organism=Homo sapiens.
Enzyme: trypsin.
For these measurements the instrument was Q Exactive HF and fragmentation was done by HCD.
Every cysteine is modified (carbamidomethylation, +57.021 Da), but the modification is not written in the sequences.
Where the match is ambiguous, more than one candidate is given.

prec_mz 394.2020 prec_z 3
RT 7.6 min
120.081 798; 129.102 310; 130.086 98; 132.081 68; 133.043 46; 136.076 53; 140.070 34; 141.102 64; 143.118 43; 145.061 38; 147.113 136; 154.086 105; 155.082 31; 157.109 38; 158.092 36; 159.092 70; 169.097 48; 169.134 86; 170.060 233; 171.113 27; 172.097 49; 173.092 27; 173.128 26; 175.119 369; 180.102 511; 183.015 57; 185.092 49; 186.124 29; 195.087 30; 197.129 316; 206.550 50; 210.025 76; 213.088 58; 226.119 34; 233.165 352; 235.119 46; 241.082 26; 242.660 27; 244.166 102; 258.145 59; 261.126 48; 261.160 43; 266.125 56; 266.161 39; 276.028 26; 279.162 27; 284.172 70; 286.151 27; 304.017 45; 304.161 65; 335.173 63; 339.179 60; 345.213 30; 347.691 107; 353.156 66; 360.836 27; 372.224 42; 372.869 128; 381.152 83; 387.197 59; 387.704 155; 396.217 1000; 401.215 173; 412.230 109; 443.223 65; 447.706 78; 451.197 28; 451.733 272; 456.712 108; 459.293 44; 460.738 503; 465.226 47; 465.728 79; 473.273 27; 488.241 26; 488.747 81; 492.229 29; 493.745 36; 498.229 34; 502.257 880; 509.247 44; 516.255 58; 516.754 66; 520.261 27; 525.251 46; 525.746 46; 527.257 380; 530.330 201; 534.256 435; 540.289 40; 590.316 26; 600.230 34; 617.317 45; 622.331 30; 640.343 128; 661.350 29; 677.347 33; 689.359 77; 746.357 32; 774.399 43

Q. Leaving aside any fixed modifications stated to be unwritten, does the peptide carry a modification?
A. Yes: oxidation on M2.

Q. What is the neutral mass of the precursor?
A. (m/z − 1.00728) × 3 = 1179.584 Da.

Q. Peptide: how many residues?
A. The peptide has 9 residues.

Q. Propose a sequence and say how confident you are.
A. LM(ox)EPHRPER
Chance of being right: 0.99

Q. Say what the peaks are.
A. {"157.109": "y1-H2O", "158.092": "y1-NH3", "175.119": "y1", "197.129": "b2-CH4SO", "261.126": "b2", "279.162": "y4++", "286.151": "y2-H2O", "304.161": "y2", "339.179": "y5-NH3++", "347.691": "y5++", "372.869": "prec-CH4SO+++", "387.704": "y6-NH3++", "396.217": "y6++", "401.215": "y3", "451.733": "y7-H2O++", "460.738": "y7++", "502.257": "y8-CH4SO++", "520.261": "EPHR internal", "525.251": "y8-H2O++", "525.746": "y8-NH3++", "534.256": "y8++", "540.289": "y4-NH3", "617.317": "PHRPE internal", "677.347": "y5-NH3", "774.399": "y6-NH3"}

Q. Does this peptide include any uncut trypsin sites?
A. None.

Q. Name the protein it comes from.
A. Protein phosphatase 1F (PPM1F, P49593), residues 288 to 296.